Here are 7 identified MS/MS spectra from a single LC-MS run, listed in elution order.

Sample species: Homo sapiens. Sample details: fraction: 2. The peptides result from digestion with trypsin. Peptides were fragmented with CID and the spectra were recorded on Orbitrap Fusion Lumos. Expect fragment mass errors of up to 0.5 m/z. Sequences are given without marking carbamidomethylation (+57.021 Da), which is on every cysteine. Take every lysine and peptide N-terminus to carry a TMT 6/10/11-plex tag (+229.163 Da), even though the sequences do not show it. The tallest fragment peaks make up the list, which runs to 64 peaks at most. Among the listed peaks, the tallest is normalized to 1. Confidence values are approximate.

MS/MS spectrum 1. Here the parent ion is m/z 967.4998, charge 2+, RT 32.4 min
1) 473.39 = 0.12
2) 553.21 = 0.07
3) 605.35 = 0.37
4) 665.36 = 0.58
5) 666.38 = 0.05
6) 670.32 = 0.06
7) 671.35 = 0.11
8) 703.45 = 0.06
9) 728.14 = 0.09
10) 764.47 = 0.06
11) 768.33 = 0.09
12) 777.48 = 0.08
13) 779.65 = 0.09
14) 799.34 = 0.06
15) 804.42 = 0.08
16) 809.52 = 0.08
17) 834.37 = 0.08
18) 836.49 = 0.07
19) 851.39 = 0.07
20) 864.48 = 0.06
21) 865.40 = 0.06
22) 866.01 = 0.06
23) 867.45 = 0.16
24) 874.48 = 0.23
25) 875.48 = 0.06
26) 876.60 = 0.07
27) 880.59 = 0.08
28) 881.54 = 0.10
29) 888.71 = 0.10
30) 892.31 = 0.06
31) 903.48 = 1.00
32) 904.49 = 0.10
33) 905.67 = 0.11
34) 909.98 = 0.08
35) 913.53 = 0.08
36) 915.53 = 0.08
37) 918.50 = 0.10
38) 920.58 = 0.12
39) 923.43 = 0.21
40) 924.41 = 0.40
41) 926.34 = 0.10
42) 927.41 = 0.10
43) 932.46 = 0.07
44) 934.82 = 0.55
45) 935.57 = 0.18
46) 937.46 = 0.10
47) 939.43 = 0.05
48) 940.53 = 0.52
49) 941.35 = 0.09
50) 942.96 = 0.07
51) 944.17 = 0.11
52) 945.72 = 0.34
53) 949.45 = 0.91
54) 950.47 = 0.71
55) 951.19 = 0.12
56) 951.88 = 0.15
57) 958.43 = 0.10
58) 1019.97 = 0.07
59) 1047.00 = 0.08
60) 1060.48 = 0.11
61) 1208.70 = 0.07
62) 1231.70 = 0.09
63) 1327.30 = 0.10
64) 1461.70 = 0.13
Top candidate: ERTEEPMETEPK 0.90
Peaks accounted for:
1) 473.39 = 0.12 = y2
2) 553.21 = 0.07 = ?
3) 605.35 = 0.37 = ?
4) 665.36 = 0.58 = ?
5) 666.38 = 0.05 = ?
6) 670.32 = 0.06 = ?
7) 671.35 = 0.11 = ?
8) 703.45 = 0.06 = y4
9) 728.14 = 0.09 = ?
10) 764.47 = 0.06 = ?
11) 768.33 = 0.09 = ?
12) 777.48 = 0.08 = ?
13) 779.65 = 0.09 = ?
14) 799.34 = 0.06 = ?
15) 804.42 = 0.08 = ?
16) 809.52 = 0.08 = ?
17) 834.37 = 0.08 = ?
18) 836.49 = 0.07 = ?
19) 851.39 = 0.07 = ?
20) 864.48 = 0.06 = ?
21) 865.40 = 0.06 = ?
22) 866.01 = 0.06 = ?
23) 867.45 = 0.16 = ?
24) 874.48 = 0.23 = b5
25) 875.48 = 0.06 = b5 iso1
26) 876.60 = 0.07 = ?
27) 880.59 = 0.08 = ?
28) 881.54 = 0.10 = ?
29) 888.71 = 0.10 = ?
30) 892.31 = 0.06 = ?
31) 903.48 = 1.00 = ?
32) 904.49 = 0.10 = ?
33) 905.67 = 0.11 = ?
34) 909.98 = 0.08 = ?
35) 913.53 = 0.08 = ?
36) 915.53 = 0.08 = ?
37) 918.50 = 0.10 = ?
38) 920.58 = 0.12 = ?
39) 923.43 = 0.21 = ?
40) 924.41 = 0.40 = ?
41) 926.34 = 0.10 = ?
42) 927.41 = 0.10 = ?
43) 932.46 = 0.07 = ?
44) 934.82 = 0.55 = ?
45) 935.57 = 0.18 = ?
46) 937.46 = 0.10 = ?
47) 939.43 = 0.05 = ?
48) 940.53 = 0.52 = ?
49) 941.35 = 0.09 = ?
50) 942.96 = 0.07 = ?
51) 944.17 = 0.11 = ?
52) 945.72 = 0.34 = ?
53) 949.45 = 0.91 = ?
54) 950.47 = 0.71 = ?
55) 951.19 = 0.12 = ?
56) 951.88 = 0.15 = ?
57) 958.43 = 0.10 = precursor-H2O 2+
58) 1019.97 = 0.07 = ?
59) 1047.00 = 0.08 = ?
60) 1060.48 = 0.11 = y7
61) 1208.70 = 0.07 = ?
62) 1231.70 = 0.09 = b8
63) 1327.30 = 0.10 = ?
64) 1461.70 = 0.13 = b10

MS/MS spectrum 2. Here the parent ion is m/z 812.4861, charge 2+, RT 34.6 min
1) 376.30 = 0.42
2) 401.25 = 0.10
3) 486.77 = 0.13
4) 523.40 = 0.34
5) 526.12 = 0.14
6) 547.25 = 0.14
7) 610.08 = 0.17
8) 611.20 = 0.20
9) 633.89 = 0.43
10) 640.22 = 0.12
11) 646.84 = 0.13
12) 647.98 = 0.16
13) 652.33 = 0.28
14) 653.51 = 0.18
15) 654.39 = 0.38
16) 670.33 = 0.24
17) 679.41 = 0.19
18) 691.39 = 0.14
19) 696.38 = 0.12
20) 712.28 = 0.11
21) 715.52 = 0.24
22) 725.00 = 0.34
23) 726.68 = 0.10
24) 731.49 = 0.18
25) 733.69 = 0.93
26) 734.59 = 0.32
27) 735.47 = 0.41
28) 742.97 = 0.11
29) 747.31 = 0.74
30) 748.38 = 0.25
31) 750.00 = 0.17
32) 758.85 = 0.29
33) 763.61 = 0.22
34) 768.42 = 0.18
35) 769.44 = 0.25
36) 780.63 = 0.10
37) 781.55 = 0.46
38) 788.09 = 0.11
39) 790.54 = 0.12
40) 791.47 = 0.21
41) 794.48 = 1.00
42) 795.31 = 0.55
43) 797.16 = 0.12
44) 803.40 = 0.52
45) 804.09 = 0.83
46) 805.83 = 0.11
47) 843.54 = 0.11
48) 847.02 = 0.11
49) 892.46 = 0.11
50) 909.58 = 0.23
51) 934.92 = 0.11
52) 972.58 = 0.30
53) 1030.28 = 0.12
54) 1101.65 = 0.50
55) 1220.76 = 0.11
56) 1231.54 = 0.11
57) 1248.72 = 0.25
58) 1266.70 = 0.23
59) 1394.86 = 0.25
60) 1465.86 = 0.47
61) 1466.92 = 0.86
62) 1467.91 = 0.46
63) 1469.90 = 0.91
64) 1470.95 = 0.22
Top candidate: QKQEEFK 0.99
Peaks accounted for:
1) 376.30 = 0.42 = y1
2) 401.25 = 0.10 = ?
3) 486.77 = 0.13 = b4 2+
4) 523.40 = 0.34 = y2
5) 526.12 = 0.14 = ?
6) 547.25 = 0.14 = ?
7) 610.08 = 0.17 = ?
8) 611.20 = 0.20 = ?
9) 633.89 = 0.43 = y6 2+
10) 640.22 = 0.12 = ?
11) 646.84 = 0.13 = ?
12) 647.98 = 0.16 = ?
13) 652.33 = 0.28 = y3
14) 653.51 = 0.18 = ?
15) 654.39 = 0.38 = ?
16) 670.33 = 0.24 = ?
17) 679.41 = 0.19 = ?
18) 691.39 = 0.14 = ?
19) 696.38 = 0.12 = ?
20) 712.28 = 0.11 = ?
21) 715.52 = 0.24 = b2
22) 725.00 = 0.34 = ?
23) 726.68 = 0.10 = ?
24) 731.49 = 0.18 = ?
25) 733.69 = 0.93 = ?
26) 734.59 = 0.32 = ?
27) 735.47 = 0.41 = ?
28) 742.97 = 0.11 = ?
29) 747.31 = 0.74 = ?
30) 748.38 = 0.25 = ?
31) 750.00 = 0.17 = ?
32) 758.85 = 0.29 = ?
33) 763.61 = 0.22 = ?
34) 768.42 = 0.18 = ?
35) 769.44 = 0.25 = ?
36) 780.63 = 0.10 = ?
37) 781.55 = 0.46 = y4
38) 788.09 = 0.11 = ?
39) 790.54 = 0.12 = ?
40) 791.47 = 0.21 = ?
41) 794.48 = 1.00 = ?
42) 795.31 = 0.55 = ?
43) 797.16 = 0.12 = ?
44) 803.40 = 0.52 = precursor-H2O 2+
45) 804.09 = 0.83 = ?
46) 805.83 = 0.11 = ?
47) 843.54 = 0.11 = b3
48) 847.02 = 0.11 = ?
49) 892.46 = 0.11 = y5-NH3
50) 909.58 = 0.23 = y5
51) 934.92 = 0.11 = ?
52) 972.58 = 0.30 = b4
53) 1030.28 = 0.12 = ?
54) 1101.65 = 0.50 = b5
55) 1220.76 = 0.11 = a6
56) 1231.54 = 0.11 = ?
57) 1248.72 = 0.25 = b6
58) 1266.70 = 0.23 = y6
59) 1394.86 = 0.25 = ?
60) 1465.86 = 0.47 = ?
61) 1466.92 = 0.86 = ?
62) 1467.91 = 0.46 = ?
63) 1469.90 = 0.91 = ?
64) 1470.95 = 0.22 = ?

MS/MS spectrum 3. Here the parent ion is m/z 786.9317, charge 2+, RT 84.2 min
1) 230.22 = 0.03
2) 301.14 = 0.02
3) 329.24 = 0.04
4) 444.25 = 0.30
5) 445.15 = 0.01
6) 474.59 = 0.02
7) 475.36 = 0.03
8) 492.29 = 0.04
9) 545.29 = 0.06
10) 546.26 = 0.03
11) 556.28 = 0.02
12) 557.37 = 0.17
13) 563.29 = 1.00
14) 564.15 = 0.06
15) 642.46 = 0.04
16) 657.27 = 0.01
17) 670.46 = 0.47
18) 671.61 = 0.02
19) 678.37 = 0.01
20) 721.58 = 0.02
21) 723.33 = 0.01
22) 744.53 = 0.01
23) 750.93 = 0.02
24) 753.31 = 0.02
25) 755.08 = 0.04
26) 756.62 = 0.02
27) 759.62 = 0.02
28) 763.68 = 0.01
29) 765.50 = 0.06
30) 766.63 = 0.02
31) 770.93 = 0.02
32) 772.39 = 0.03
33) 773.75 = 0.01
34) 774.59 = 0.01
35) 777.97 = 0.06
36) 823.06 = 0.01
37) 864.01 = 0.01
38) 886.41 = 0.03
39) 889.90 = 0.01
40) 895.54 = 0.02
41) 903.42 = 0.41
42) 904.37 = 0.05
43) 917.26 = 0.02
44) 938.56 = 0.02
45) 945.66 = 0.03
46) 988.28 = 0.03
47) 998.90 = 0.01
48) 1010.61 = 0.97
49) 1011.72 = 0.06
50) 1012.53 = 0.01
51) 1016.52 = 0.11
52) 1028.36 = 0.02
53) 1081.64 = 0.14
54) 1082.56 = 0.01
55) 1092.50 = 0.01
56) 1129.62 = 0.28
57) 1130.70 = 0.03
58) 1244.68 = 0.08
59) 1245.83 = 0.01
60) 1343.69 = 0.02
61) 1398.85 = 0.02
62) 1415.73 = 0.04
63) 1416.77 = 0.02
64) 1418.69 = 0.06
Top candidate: VDLLPQDAPGYR 0.99
Peaks accounted for:
1) 230.22 = 0.03 = ?
2) 301.14 = 0.02 = ?
3) 329.24 = 0.04 = b1
4) 444.25 = 0.30 = b2
5) 445.15 = 0.01 = b2 iso1
6) 474.59 = 0.02 = ?
7) 475.36 = 0.03 = y4-NH3
8) 492.29 = 0.04 = y4
9) 545.29 = 0.06 = y5-H2O
10) 546.26 = 0.03 = ?
11) 556.28 = 0.02 = y10-H2O 2+
12) 557.37 = 0.17 = b3
13) 563.29 = 1.00 = y5
14) 564.15 = 0.06 = y5 iso1
15) 642.46 = 0.04 = a4
16) 657.27 = 0.01 = ?
17) 670.46 = 0.47 = b4
18) 671.61 = 0.02 = b4 iso1
19) 678.37 = 0.01 = ?
20) 721.58 = 0.02 = ?
21) 723.33 = 0.01 = ?
22) 744.53 = 0.01 = ?
23) 750.93 = 0.02 = ?
24) 753.31 = 0.02 = ?
25) 755.08 = 0.04 = ?
26) 756.62 = 0.02 = ?
27) 759.62 = 0.02 = ?
28) 763.68 = 0.01 = ?
29) 765.50 = 0.06 = ?
30) 766.63 = 0.02 = ?
31) 770.93 = 0.02 = ?
32) 772.39 = 0.03 = ?
33) 773.75 = 0.01 = ?
34) 774.59 = 0.01 = ?
35) 777.97 = 0.06 = precursor-H2O 2+
36) 823.06 = 0.01 = ?
37) 864.01 = 0.01 = ?
38) 886.41 = 0.03 = y8-NH3
39) 889.90 = 0.01 = ?
40) 895.54 = 0.02 = b6
41) 903.42 = 0.41 = y8
42) 904.37 = 0.05 = y8 iso1
43) 917.26 = 0.02 = ?
44) 938.56 = 0.02 = ?
45) 945.66 = 0.03 = ?
46) 988.28 = 0.03 = ?
47) 998.90 = 0.01 = ?
48) 1010.61 = 0.97 = b7
49) 1011.72 = 0.06 = b7 iso1
50) 1012.53 = 0.01 = ?
51) 1016.52 = 0.11 = y9
52) 1028.36 = 0.02 = ?
53) 1081.64 = 0.14 = b8
54) 1082.56 = 0.01 = b8 iso1
55) 1092.50 = 0.01 = ?
56) 1129.62 = 0.28 = y10
57) 1130.70 = 0.03 = y10 iso1
58) 1244.68 = 0.08 = y11
59) 1245.83 = 0.01 = y11 iso1
60) 1343.69 = 0.02 = ?
61) 1398.85 = 0.02 = b11
62) 1415.73 = 0.04 = ?
63) 1416.77 = 0.02 = ?
64) 1418.69 = 0.06 = ?

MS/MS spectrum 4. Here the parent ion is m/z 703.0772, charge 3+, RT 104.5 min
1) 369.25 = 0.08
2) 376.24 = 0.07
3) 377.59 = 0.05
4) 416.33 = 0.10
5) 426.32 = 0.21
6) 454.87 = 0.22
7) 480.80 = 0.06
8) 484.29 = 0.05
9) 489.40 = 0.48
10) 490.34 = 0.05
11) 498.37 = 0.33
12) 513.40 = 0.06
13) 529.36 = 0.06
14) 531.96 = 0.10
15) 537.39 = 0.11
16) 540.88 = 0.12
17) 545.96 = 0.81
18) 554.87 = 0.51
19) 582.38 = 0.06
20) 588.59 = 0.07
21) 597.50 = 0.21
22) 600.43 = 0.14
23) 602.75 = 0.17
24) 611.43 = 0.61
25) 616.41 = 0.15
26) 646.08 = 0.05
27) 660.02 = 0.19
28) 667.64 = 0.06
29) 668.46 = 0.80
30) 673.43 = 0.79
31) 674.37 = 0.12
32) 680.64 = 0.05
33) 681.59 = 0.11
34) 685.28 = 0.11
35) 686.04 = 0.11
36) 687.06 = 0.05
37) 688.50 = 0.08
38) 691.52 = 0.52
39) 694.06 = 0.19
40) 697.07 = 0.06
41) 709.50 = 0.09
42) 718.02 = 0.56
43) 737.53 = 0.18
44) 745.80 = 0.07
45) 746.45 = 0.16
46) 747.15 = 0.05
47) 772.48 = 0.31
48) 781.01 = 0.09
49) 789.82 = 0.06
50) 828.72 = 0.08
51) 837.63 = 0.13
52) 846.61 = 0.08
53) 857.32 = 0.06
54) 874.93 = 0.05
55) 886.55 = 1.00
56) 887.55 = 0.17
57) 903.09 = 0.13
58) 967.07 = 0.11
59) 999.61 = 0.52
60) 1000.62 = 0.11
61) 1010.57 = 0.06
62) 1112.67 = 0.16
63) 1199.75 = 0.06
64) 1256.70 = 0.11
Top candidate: ALVSHNGSLINVGSLLQR 0.99
Peaks accounted for:
1) 369.25 = 0.08 = b5 2+
2) 376.24 = 0.07 = ?
3) 377.59 = 0.05 = ?
4) 416.33 = 0.10 = y3
5) 426.32 = 0.21 = b6 2+
6) 454.87 = 0.22 = b7 2+
7) 480.80 = 0.06 = ?
8) 484.29 = 0.05 = ?
9) 489.40 = 0.48 = ?
10) 490.34 = 0.05 = ?
11) 498.37 = 0.33 = b8 2+
12) 513.40 = 0.06 = b3
13) 529.36 = 0.06 = y4
14) 531.96 = 0.10 = ?
15) 537.39 = 0.11 = ?
16) 540.88 = 0.12 = ?
17) 545.96 = 0.81 = b9-H2O 2+
18) 554.87 = 0.51 = b9 2+
19) 582.38 = 0.06 = b4-H2O
20) 588.59 = 0.07 = ?
21) 597.50 = 0.21 = ?
22) 600.43 = 0.14 = b4 or y11 2+
23) 602.75 = 0.17 = ?
24) 611.43 = 0.61 = b10 2+
25) 616.41 = 0.15 = y5
26) 646.08 = 0.05 = ?
27) 660.02 = 0.19 = ?
28) 667.64 = 0.06 = ?
29) 668.46 = 0.80 = b11 2+
30) 673.43 = 0.79 = y6
31) 674.37 = 0.12 = y6 iso1
32) 680.64 = 0.05 = ?
33) 681.59 = 0.11 = ?
34) 685.28 = 0.11 = ?
35) 686.04 = 0.11 = y13 2+
36) 687.06 = 0.05 = ?
37) 688.50 = 0.08 = ?
38) 691.52 = 0.52 = ?
39) 694.06 = 0.19 = ?
40) 697.07 = 0.06 = precursor-H2O 3+
41) 709.50 = 0.09 = ?
42) 718.02 = 0.56 = b12 2+
43) 737.53 = 0.18 = b5 or b13-H2O 2+
44) 745.80 = 0.07 = ?
45) 746.45 = 0.16 = b13 2+
46) 747.15 = 0.05 = ?
47) 772.48 = 0.31 = y7
48) 781.01 = 0.09 = b14-H2O 2+
49) 789.82 = 0.06 = ?
50) 828.72 = 0.08 = ?
51) 837.63 = 0.13 = b15-H2O 2+
52) 846.61 = 0.08 = b15 2+
53) 857.32 = 0.06 = ?
54) 874.93 = 0.05 = ?
55) 886.55 = 1.00 = y8
56) 887.55 = 0.17 = y8 iso1
57) 903.09 = 0.13 = b16 2+
58) 967.07 = 0.11 = b17 2+
59) 999.61 = 0.52 = y9
60) 1000.62 = 0.11 = y9 iso1
61) 1010.57 = 0.06 = ?
62) 1112.67 = 0.16 = y10
63) 1199.75 = 0.06 = y11
64) 1256.70 = 0.11 = y12

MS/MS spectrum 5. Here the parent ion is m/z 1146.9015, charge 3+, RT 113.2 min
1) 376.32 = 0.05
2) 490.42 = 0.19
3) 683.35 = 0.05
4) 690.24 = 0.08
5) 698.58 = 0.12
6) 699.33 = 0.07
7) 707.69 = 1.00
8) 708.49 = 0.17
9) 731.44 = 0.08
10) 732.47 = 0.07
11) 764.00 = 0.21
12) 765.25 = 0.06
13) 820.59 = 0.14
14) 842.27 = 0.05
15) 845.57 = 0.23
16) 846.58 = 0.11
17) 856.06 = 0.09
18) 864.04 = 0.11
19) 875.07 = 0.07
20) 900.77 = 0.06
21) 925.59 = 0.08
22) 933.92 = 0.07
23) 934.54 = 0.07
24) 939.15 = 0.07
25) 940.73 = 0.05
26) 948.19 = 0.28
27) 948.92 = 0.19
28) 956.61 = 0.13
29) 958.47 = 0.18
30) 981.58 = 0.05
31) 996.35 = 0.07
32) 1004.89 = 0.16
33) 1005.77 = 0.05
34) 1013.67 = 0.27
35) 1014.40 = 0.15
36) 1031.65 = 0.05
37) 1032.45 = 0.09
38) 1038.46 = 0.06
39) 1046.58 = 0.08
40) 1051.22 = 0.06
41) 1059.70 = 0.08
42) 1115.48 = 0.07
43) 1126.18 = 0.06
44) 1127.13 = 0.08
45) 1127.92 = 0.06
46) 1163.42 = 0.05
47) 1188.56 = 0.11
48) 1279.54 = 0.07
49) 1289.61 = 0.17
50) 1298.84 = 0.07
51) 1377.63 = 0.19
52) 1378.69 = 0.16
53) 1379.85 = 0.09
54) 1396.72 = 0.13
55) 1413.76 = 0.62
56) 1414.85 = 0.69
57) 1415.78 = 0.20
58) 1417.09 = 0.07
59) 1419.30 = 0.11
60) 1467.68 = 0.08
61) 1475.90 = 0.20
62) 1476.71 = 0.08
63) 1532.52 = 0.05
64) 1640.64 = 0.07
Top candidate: VEMGTSSQNDVDM[Oxidation]SWIPQETLNQINK 0.90; VEM[Oxidation]GTSSQNDVDMSWIPQETLNQINK 0.10
The doubt is over which residue is modified.
Peaks accounted for (top candidate):
1) 376.32 = 0.05 = y1
2) 490.42 = 0.19 = y2
3) 683.35 = 0.05 = ?
4) 690.24 = 0.08 = ?
5) 698.58 = 0.12 = ?
6) 699.33 = 0.07 = ?
7) 707.69 = 1.00 = y10 2+
8) 708.49 = 0.17 = ?
9) 731.44 = 0.08 = y4
10) 732.47 = 0.07 = ?
11) 764.00 = 0.21 = y11 2+
12) 765.25 = 0.06 = ?
13) 820.59 = 0.14 = b13 2+
14) 842.27 = 0.05 = ?
15) 845.57 = 0.23 = y5
16) 846.58 = 0.11 = y5 iso1
17) 856.06 = 0.09 = ?
18) 864.04 = 0.11 = b14 2+
19) 875.07 = 0.07 = ?
20) 900.77 = 0.06 = y13 2+
21) 925.59 = 0.08 = ?
22) 933.92 = 0.07 = ?
23) 934.54 = 0.07 = ?
24) 939.15 = 0.07 = ?
25) 940.73 = 0.05 = ?
26) 948.19 = 0.28 = b15-H2O 2+
27) 948.92 = 0.19 = ?
28) 956.61 = 0.13 = ?
29) 958.47 = 0.18 = y6
30) 981.58 = 0.05 = ?
31) 996.35 = 0.07 = ?
32) 1004.89 = 0.16 = ?
33) 1005.77 = 0.05 = ?
34) 1013.67 = 0.27 = b16 2+
35) 1014.40 = 0.15 = ?
36) 1031.65 = 0.05 = ?
37) 1032.45 = 0.09 = b8-NH3
38) 1038.46 = 0.06 = ?
39) 1046.58 = 0.08 = ?
40) 1051.22 = 0.06 = ?
41) 1059.70 = 0.08 = y7
42) 1115.48 = 0.07 = ?
43) 1126.18 = 0.06 = b18 2+
44) 1127.13 = 0.08 = ?
45) 1127.92 = 0.06 = ?
46) 1163.42 = 0.05 = b9
47) 1188.56 = 0.11 = y8
48) 1279.54 = 0.07 = ?
49) 1289.61 = 0.17 = ?
50) 1298.84 = 0.07 = y9-H2O
51) 1377.63 = 0.19 = b11
52) 1378.69 = 0.16 = b11 iso1
53) 1379.85 = 0.09 = ?
54) 1396.72 = 0.13 = y10-NH3
55) 1413.76 = 0.62 = y10
56) 1414.85 = 0.69 = y10 iso1
57) 1415.78 = 0.20 = ?
58) 1417.09 = 0.07 = ?
59) 1419.30 = 0.11 = ?
60) 1467.68 = 0.08 = ?
61) 1475.90 = 0.20 = ?
62) 1476.71 = 0.08 = ?
63) 1532.52 = 0.05 = b25 2+
64) 1640.64 = 0.07 = ?

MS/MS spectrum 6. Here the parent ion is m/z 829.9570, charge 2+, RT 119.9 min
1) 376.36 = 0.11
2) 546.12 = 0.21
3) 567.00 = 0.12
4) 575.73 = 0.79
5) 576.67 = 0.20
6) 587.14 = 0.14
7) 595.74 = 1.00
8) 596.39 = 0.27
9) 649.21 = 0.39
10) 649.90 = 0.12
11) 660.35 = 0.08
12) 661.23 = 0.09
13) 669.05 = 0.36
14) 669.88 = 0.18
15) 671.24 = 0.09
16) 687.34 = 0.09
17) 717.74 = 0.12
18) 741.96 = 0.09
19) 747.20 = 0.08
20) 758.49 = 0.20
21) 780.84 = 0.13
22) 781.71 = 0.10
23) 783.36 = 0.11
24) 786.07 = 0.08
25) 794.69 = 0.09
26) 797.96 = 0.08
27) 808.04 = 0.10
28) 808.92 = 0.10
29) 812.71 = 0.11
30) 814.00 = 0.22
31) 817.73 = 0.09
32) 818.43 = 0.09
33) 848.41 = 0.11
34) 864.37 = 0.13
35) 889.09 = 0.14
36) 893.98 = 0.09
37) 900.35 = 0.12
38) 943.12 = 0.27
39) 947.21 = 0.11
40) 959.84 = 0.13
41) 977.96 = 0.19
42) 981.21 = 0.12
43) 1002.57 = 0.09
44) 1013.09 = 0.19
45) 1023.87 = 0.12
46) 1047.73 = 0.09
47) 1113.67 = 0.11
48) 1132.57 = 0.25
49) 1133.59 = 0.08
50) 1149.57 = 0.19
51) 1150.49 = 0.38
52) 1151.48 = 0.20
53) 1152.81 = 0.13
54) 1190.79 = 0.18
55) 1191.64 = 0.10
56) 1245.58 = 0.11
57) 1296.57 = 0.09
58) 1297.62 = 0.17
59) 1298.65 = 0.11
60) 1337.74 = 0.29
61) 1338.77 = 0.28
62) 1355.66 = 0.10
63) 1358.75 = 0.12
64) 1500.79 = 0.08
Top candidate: AILCAIQNLEER 0.99
Peaks accounted for:
1) 376.36 = 0.11 = ?
2) 546.12 = 0.21 = y4
3) 567.00 = 0.12 = y9 2+
4) 575.73 = 0.79 = ?
5) 576.67 = 0.20 = ?
6) 587.14 = 0.14 = ?
7) 595.74 = 1.00 = ?
8) 596.39 = 0.27 = ?
9) 649.21 = 0.39 = ?
10) 649.90 = 0.12 = ?
11) 660.35 = 0.08 = y5
12) 661.23 = 0.09 = ?
13) 669.05 = 0.36 = ?
14) 669.88 = 0.18 = ?
15) 671.24 = 0.09 = ?
16) 687.34 = 0.09 = b4
17) 717.74 = 0.12 = ?
18) 741.96 = 0.09 = ?
19) 747.20 = 0.08 = ?
20) 758.49 = 0.20 = b5
21) 780.84 = 0.13 = ?
22) 781.71 = 0.10 = ?
23) 783.36 = 0.11 = ?
24) 786.07 = 0.08 = ?
25) 794.69 = 0.09 = ?
26) 797.96 = 0.08 = ?
27) 808.04 = 0.10 = ?
28) 808.92 = 0.10 = ?
29) 812.71 = 0.11 = ?
30) 814.00 = 0.22 = ?
31) 817.73 = 0.09 = ?
32) 818.43 = 0.09 = ?
33) 848.41 = 0.11 = ?
34) 864.37 = 0.13 = ?
35) 889.09 = 0.14 = ?
36) 893.98 = 0.09 = ?
37) 900.35 = 0.12 = ?
38) 943.12 = 0.27 = ?
39) 947.21 = 0.11 = ?
40) 959.84 = 0.13 = ?
41) 977.96 = 0.19 = ?
42) 981.21 = 0.12 = ?
43) 1002.57 = 0.09 = ?
44) 1013.09 = 0.19 = ?
45) 1023.87 = 0.12 = ?
46) 1047.73 = 0.09 = ?
47) 1113.67 = 0.11 = b8
48) 1132.57 = 0.25 = y9
49) 1133.59 = 0.08 = y9 iso1
50) 1149.57 = 0.19 = ?
51) 1150.49 = 0.38 = ?
52) 1151.48 = 0.20 = ?
53) 1152.81 = 0.13 = ?
54) 1190.79 = 0.18 = ?
55) 1191.64 = 0.10 = ?
56) 1245.58 = 0.11 = y10
57) 1296.57 = 0.09 = ?
58) 1297.62 = 0.17 = ?
59) 1298.65 = 0.11 = ?
60) 1337.74 = 0.29 = b10-H2O
61) 1338.77 = 0.28 = ?
62) 1355.66 = 0.10 = b10
63) 1358.75 = 0.12 = y11
64) 1500.79 = 0.08 = ?

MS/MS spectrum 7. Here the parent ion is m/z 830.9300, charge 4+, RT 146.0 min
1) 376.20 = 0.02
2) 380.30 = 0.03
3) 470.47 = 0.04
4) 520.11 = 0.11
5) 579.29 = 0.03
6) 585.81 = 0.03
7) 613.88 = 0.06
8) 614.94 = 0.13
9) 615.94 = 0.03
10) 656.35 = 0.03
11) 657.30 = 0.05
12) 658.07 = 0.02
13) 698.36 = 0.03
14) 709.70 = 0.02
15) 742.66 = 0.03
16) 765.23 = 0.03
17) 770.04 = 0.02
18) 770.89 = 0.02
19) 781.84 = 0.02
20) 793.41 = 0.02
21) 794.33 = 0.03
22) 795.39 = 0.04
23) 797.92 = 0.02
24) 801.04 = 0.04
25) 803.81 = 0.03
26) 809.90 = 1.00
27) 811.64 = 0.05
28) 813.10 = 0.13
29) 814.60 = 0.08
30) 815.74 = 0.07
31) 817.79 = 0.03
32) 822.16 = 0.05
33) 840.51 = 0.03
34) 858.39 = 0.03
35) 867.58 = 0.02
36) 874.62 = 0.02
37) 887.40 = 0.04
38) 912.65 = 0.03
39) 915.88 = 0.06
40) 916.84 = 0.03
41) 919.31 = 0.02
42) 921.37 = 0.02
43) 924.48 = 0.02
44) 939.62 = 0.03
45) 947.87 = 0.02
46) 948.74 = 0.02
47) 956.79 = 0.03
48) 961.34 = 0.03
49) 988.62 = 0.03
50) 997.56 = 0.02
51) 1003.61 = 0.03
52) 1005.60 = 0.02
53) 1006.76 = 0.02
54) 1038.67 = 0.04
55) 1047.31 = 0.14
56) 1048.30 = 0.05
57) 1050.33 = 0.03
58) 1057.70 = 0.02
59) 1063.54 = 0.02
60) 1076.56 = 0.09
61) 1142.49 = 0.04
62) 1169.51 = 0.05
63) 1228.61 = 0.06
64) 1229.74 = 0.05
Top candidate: NIAQIAVVMGSCTAGGAYVPAMADENIIVR 0.90
Peaks accounted for:
1) 376.20 = 0.02 = ?
2) 380.30 = 0.03 = ?
3) 470.47 = 0.04 = ?
4) 520.11 = 0.11 = b8 2+
5) 579.29 = 0.03 = ?
6) 585.81 = 0.03 = ?
7) 613.88 = 0.06 = ?
8) 614.94 = 0.13 = y11 2+
9) 615.94 = 0.03 = ?
10) 656.35 = 0.03 = b4
11) 657.30 = 0.05 = ?
12) 658.07 = 0.02 = ?
13) 698.36 = 0.03 = ?
14) 709.70 = 0.02 = ?
15) 742.66 = 0.03 = ?
16) 765.23 = 0.03 = ?
17) 770.04 = 0.02 = ?
18) 770.89 = 0.02 = ?
19) 781.84 = 0.02 = ?
20) 793.41 = 0.02 = ?
21) 794.33 = 0.03 = ?
22) 795.39 = 0.04 = ?
23) 797.92 = 0.02 = ?
24) 801.04 = 0.04 = ?
25) 803.81 = 0.03 = ?
26) 809.90 = 1.00 = y15 2+
27) 811.64 = 0.05 = ?
28) 813.10 = 0.13 = ?
29) 814.60 = 0.08 = b14-H2O 2+
30) 815.74 = 0.07 = ?
31) 817.79 = 0.03 = ?
32) 822.16 = 0.05 = ?
33) 840.51 = 0.03 = ?
34) 858.39 = 0.03 = y7
35) 867.58 = 0.02 = ?
36) 874.62 = 0.02 = ?
37) 887.40 = 0.04 = ?
38) 912.65 = 0.03 = ?
39) 915.88 = 0.06 = ?
40) 916.84 = 0.03 = ?
41) 919.31 = 0.02 = ?
42) 921.37 = 0.02 = ?
43) 924.48 = 0.02 = y18 2+
44) 939.62 = 0.03 = b7
45) 947.87 = 0.02 = ?
46) 948.74 = 0.02 = ?
47) 956.79 = 0.03 = ?
48) 961.34 = 0.03 = ?
49) 988.62 = 0.03 = ?
50) 997.56 = 0.02 = ?
51) 1003.61 = 0.03 = ?
52) 1005.60 = 0.02 = ?
53) 1006.76 = 0.02 = ?
54) 1038.67 = 0.04 = b8
55) 1047.31 = 0.14 = b19 2+
56) 1048.30 = 0.05 = ?
57) 1050.33 = 0.03 = ?
58) 1057.70 = 0.02 = ?
59) 1063.54 = 0.02 = ?
60) 1076.56 = 0.09 = y21 2+
61) 1142.49 = 0.04 = ?
62) 1169.51 = 0.05 = ?
63) 1228.61 = 0.06 = y11
64) 1229.74 = 0.05 = y11 iso1